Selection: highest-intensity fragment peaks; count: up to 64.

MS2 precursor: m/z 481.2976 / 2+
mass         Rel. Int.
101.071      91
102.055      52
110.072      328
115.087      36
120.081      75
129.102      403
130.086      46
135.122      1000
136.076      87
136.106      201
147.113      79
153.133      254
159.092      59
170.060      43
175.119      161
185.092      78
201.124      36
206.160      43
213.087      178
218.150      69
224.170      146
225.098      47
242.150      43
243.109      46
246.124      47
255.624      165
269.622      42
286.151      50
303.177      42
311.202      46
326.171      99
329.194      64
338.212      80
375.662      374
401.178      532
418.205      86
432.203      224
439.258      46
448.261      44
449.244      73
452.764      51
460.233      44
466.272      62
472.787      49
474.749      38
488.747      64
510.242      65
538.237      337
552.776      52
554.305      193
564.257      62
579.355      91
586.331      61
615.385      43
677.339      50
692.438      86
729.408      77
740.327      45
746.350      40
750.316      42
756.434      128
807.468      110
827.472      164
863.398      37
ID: K(+6)AGIFQSAK(+6) [secure, 99%]
PTMs: a heavy SILAC label on K1 and a heavy SILAC label on K9
Molecular formula: C31[13C]12H72N12O12
Calculated monoisotopic mass: 960.5795 Da
Explained intensity: 30%
Backbone bonds with an ion: 7 of 8
Protein: Cytochrome c oxidase subunit 6C (Cox6c, Q9CPQ1)
Taxon: Mus musculus
Measured neutral mass: 960.581 Da
Assignments: 153.133 -> y1, 224.170 -> y2, 311.202 -> y3, 439.258 -> y4, 586.331 -> y5, 756.434 -> y7, 827.472 -> y8, 206.160 -> b2, 135.122 -> y1-H2O, 136.106 -> y1-NH3, 472.787 -> precursor-NH3^2, 101.071 -> imm Q, 120.081 -> imm F

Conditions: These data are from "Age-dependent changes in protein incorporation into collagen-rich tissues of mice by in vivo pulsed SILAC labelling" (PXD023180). Species of origin: Mus musculus. Sample details: treatment: pulsed SILAC heavy lysine diet. Protease for the digest: trypsin. Dissociation method: HCD.